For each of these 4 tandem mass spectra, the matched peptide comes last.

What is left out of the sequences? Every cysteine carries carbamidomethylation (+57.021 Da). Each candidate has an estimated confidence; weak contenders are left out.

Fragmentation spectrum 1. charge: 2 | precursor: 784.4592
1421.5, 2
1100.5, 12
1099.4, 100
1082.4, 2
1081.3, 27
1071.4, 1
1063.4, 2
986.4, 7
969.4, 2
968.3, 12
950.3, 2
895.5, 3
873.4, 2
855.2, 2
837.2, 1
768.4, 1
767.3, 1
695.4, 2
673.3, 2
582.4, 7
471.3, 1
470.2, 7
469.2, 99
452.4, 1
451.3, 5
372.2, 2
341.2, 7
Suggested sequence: MIVESLISIIPPQK
How sure: high
Molecular formula: C72H126N16O20S
Calculated mass: 1566.9055 Da
Precursor mass error: -1.1 ppm
Matched intensity: 44%
Assigned peaks:
1421.5, 2 "?"
1100.5, 12 "?"
1099.4, 100 "?"
1082.4, 2 "?"
1081.3, 27 "?"
1071.4, 1 "?"
1063.4, 2 "?"
986.4, 7 "b9"
969.4, 2 "?"
968.3, 12 "?"
950.3, 2 "?"
895.5, 3 "y8"
873.4, 2 "b8"
855.2, 2 "?"
837.2, 1 "?"
768.4, 1 "b7-H2O"
767.3, 1 "?"
695.4, 2 "y6"
673.3, 2 "b6"
582.4, 7 "y5"
471.3, 1 "?"
470.2, 7 "y4+i"
469.2, 99 "y4"
452.4, 1 "y4-H2O+i"
451.3, 5 "y4-H2O"
372.2, 2 "y3"
341.2, 7 "?"

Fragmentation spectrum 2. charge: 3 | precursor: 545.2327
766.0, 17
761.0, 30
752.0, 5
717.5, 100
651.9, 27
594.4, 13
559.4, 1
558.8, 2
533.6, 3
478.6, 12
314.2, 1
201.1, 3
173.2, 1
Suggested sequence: LSMDACMHAAQNER
How sure: high
Molecular formula: C63H104N22O23S3
Calculated mass: 1632.6807 Da
Precursor mass error: -2.7 ppm
Matched intensity: 90%
Assigned peaks:
766.0, 17 "?"
761.0, 30 "y13²⁺"
752.0, 5 "y13-H2O²⁺"
717.5, 100 "y12²⁺"
651.9, 27 "y11²⁺"
594.4, 13 "y10²⁺"
559.4, 1 "?"
558.8, 2 "y9²⁺"
533.6, 3 "?"
478.6, 12 "y8²⁺ or y12³⁺"
314.2, 1 "?"
201.1, 3 "b2"
173.2, 1 "a2"

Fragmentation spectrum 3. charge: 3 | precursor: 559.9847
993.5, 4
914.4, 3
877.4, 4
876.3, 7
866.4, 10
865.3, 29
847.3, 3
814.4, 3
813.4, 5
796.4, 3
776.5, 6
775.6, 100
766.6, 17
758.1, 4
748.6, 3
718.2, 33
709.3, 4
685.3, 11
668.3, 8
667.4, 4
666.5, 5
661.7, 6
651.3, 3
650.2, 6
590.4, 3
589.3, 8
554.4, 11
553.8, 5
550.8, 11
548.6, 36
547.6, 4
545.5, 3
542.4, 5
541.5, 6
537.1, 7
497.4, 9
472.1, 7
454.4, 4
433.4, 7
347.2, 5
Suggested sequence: KDINTLKFELETVK
How sure: very high
Molecular formula: C76H128N18O24
Calculated mass: 1676.9349 Da
Precursor mass error: -1.6 ppm
Matched intensity: 63%
Assigned peaks:
993.5, 4 "y8"
914.4, 3 "?"
877.4, 4 "?"
876.3, 7 "?"
866.4, 10 "y7+i"
865.3, 29 "y7"
847.3, 3 "?"
814.4, 3 "b7+i"
813.4, 5 "b7"
796.4, 3 "b7-NH3"
776.5, 6 "?"
775.6, 100 "y13²⁺"
766.6, 17 "b13²⁺ or y13-H2O²⁺"
758.1, 4 "?"
748.6, 3 "?"
718.2, 33 "y6 or y12²⁺"
709.3, 4 "?"
685.3, 11 "b6"
668.3, 8 "b6-NH3"
667.4, 4 "?"
666.5, 5 "b11²⁺"
661.7, 6 "?"
651.3, 3 "?"
650.2, 6 "?"
590.4, 3 "y5+i"
589.3, 8 "y5"
554.4, 11 "?"
553.8, 5 "?"
550.8, 11 "?"
548.6, 36 "?"
547.6, 4 "?"
545.5, 3 "?"
542.4, 5 "?"
541.5, 6 "?"
537.1, 7 "?"
497.4, 9 "y8²⁺"
472.1, 7 "?"
454.4, 4 "?"
433.4, 7 "y7²⁺"
347.2, 5 "y3"

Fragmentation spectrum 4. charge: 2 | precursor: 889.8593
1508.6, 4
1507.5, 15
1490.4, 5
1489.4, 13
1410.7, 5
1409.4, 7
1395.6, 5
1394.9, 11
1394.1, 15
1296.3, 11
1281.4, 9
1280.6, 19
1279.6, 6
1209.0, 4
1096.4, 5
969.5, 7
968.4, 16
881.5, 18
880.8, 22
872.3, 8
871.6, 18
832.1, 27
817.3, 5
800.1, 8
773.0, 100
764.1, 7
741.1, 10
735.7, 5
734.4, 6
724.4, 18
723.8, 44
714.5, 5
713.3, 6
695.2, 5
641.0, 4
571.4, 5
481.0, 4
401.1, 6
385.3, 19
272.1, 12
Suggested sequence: M[Oxidation]SPS[Phospho]PSQSM[Oxidation]YADIPR
How sure: very high
Molecular formula: C70H112N19O29PS2
Calculated mass: 1777.7052 Da
Precursor mass error: -0.7 ppm
Matched intensity: 71%
Assigned peaks:
1508.6, 4 "b13+i"
1507.5, 15 "b13"
1490.4, 5 "?"
1489.4, 13 "b13-H2O"
1410.7, 5 "?"
1409.4, 7 "b13-H3PO4"
1395.6, 5 "?"
1394.9, 11 "?"
1394.1, 15 "?"
1296.3, 11 "b12-H3PO4"
1281.4, 9 "y11+i"
1280.6, 19 "y11"
1279.6, 6 "b11"
1209.0, 4 "?"
1096.4, 5 "y9"
969.5, 7 "y8+i"
968.4, 16 "y8"
881.5, 18 "?"
880.8, 22 "prec-H2O²⁺"
872.3, 8 "?"
871.6, 18 "?"
832.1, 27 "?"
817.3, 5 "?"
800.1, 8 "b8-H3PO4"
773.0, 100 "y13²⁺"
764.1, 7 "?"
741.1, 10 "?"
735.7, 5 "?"
734.4, 6 "y6"
724.4, 18 "y12²⁺"
723.8, 44 "y13-H3PO4²⁺"
714.5, 5 "?"
713.3, 6 "b7-H3PO4"
695.2, 5 "?"
641.0, 4 "y11²⁺"
571.4, 5 "y5"
481.0, 4 "b4-H2O"
401.1, 6 "b4-H3PO4"
385.3, 19 "y3"
272.1, 12 "y2"

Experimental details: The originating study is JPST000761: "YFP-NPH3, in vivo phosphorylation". Sample from Arabidopsis thaliana. Experimental condition: genotype: transgenic YFP-NPH3; extract: GFP-Trap immunoprecipitate. The protein sample was treated with trypsin for digestion. Spectra from LTQ Orbitrap. Expect fragment mass errors of up to 0.5 m/z.